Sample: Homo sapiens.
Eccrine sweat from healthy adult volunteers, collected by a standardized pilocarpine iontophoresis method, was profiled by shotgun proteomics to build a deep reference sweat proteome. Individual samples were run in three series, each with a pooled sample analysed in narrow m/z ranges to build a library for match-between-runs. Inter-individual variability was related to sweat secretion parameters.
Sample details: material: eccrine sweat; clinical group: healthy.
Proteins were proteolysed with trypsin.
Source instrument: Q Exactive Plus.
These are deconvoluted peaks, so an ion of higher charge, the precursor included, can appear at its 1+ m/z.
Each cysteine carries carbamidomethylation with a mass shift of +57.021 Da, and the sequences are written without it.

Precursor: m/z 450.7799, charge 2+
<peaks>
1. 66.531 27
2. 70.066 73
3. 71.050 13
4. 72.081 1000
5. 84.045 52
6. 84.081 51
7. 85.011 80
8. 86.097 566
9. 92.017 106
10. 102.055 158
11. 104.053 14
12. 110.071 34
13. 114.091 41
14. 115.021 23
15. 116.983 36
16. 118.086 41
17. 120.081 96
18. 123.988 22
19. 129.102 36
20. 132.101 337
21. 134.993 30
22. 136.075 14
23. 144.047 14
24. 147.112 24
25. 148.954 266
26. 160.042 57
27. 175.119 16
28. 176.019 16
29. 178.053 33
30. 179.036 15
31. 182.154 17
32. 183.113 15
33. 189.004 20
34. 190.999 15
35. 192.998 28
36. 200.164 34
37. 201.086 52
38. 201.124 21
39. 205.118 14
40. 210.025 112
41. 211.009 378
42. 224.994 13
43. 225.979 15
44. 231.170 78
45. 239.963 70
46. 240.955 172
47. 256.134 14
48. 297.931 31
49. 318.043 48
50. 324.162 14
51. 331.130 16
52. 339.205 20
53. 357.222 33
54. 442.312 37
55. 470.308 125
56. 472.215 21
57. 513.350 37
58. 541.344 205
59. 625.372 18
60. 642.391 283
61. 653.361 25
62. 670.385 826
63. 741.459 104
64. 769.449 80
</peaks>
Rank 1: RSLIAEVL
Est. probability: 95%
Elemental formula: C40H73N11O12 | Calculated mass: 899.5440 Da | Error: +1.4 ppm | Matched intensity: 65% | Cleavages seen: 5 of 7 | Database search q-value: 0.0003 | Organism: Homo sapiens | Measured neutral mass: 899.545 Da | Peptide ends: one end was not made by the enzyme | Order not fixed by the main ion series: R1-L3
Peak labels: imm. V (72.081), imm. E-H2O (84.045), imm. L/I (86.097), imm. E (102.055), y1-H2O (114.091), y1 (132.101), int. SL-H2O (183.113), int. AE (201.086), int. SL (201.124), y2 (231.170), b3 (357.222), a4 (442.312), b4 (470.308), a5 (513.350), b5 (541.344), a6 (642.391), b6-NH3 (653.361), b6 (670.385), a7 (741.459), b7 (769.449)